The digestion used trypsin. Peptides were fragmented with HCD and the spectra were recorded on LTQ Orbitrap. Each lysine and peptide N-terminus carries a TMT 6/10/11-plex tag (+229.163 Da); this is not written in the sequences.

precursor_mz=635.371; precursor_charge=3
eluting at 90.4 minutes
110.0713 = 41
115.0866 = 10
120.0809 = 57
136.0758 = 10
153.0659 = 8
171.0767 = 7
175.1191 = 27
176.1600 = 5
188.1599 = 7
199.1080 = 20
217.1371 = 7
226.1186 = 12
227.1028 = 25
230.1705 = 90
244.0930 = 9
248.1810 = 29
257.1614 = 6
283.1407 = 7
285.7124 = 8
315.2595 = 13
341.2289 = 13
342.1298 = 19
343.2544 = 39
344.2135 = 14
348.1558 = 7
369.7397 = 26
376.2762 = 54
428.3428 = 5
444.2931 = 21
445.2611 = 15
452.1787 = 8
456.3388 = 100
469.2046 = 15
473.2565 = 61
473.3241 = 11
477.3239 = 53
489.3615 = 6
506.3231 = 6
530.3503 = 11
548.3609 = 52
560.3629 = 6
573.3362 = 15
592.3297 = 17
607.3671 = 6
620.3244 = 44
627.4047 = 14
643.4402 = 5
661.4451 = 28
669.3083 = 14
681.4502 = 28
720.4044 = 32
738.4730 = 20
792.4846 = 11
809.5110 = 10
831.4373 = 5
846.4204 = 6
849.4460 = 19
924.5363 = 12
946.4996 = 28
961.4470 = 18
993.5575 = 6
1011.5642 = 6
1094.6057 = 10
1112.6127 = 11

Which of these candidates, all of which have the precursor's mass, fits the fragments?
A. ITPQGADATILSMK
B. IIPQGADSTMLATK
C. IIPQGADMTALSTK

(B)
Matched b and y ions by option: 3 for A, 13 for B and 8 for C.

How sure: 99%
Annotated peaks:
cleaved tag: 230.17
int(GAD): 244.09
int(PQG): 283.14
a1: 315.26
b1: 343.25
y1: 376.28
a2: 428.34
b2: 456.34
int(PQGAD): 469.20
y2: 477.32
y3-H2O: 530.35
y3: 548.36
y4-H2O: 643.44
y4: 661.45
b4: 681.45
b5: 738.47
y5: 792.48
b6: 809.51
b7: 924.54
b8-H2O: 993.56
b8: 1011.56
b9-H2O: 1094.61
b9: 1112.61
Looks chimeric with: NEFPEDPEFEAVVR (3+), giving y1 175.12, y4 444.29, b2 473.26, y5 573.34, b3 620.32, y6 720.40, b5 846.42, y7 849.45, y8 946.50, b6 961.45